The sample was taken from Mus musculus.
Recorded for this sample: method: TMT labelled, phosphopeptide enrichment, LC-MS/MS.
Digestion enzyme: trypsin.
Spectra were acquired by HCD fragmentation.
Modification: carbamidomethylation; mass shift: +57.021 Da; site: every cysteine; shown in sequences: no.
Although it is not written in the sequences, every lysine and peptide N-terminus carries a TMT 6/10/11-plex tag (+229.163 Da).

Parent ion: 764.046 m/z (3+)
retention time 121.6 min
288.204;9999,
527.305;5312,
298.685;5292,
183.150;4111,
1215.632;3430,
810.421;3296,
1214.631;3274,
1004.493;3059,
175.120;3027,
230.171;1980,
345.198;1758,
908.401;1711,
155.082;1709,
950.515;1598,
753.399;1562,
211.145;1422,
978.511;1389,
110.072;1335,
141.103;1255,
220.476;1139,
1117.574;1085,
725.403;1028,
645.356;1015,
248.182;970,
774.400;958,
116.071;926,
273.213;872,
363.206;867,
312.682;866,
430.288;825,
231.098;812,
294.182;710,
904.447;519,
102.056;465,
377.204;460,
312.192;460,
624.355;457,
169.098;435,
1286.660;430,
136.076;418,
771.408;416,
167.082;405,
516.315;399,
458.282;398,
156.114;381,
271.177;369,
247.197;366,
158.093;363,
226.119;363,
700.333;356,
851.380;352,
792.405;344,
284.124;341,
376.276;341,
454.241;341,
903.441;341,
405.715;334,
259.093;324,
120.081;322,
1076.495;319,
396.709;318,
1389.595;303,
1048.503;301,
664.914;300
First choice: DLS[Phospho]PEGPAPLTEEELDLR
Probability correct: 0.99
Molecular formula: C93[13C]4H158N22[15N]O38P
Calculated monoisotopic mass: 2289.0980 Da
Matched intensity: 73%
Bond coverage: 13 of 17
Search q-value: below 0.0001
Protein match: GEM-interacting protein (Gmip, Q6PGG2)
Position in protein: 73-90
Residues the ladder does not order: S3-E5, P7-A8, L15-D16
Ion assignments:
288.204;9999 y2,
527.305;5312 b3-H3PO4,
298.685;5292 n/a,
183.150;4111 int PL-CO,
1215.632;3430 y10 iso1,
810.421;3296 b6-H3PO4,
1214.631;3274 y10,
1004.493;3059 y8,
175.120;3027 y1,
230.171;1980 tag ion,
345.198;1758 b1,
908.401;1711 b6,
155.082;1709 int GP,
950.515;1598 n/a,
753.399;1562 b5-H3PO4,
211.145;1422 int PL,
978.511;1389 b8-H3PO4,
110.072;1335 n/a,
141.103;1255 int PA-CO,
220.476;1139 n/a,
1117.574;1085 y9,
725.403;1028 n/a,
645.356;1015 y5,
248.182;970 n/a,
774.400;958 y6,
116.071;926 n/a,
273.213;872 n/a,
363.206;867 n/a,
312.682;866 n/a,
430.288;825 a2,
231.098;812 int TE,
294.182;710 int PLT-H2O,
904.447;519 n/a,
102.056;465 immonium E,
377.204;460 n/a,
312.192;460 int PLT,
624.355;457 b4-H3PO4,
169.098;435 int PA,
1286.660;430 n/a,
136.076;418 n/a,
771.408;416 n/a,
167.082;405 n/a,
516.315;399 y4,
458.282;398 b2,
156.114;381 n/a,
271.177;369 y2-NH3,
247.197;366 n/a,
158.093;363 y1-NH3,
226.119;363 int GPA,
700.333;356 n/a,
851.380;352 b5,
792.405;344 n/a,
284.124;341 int PEG,
376.276;341 n/a,
454.241;341 n/a,
903.441;341 y7,
405.715;334 n/a,
259.093;324 int EE,
120.081;322 n/a,
1076.495;319 b8,
396.709;318 n/a,
1389.595;303 n/a,
1048.503;301 n/a,
664.914;300 n/a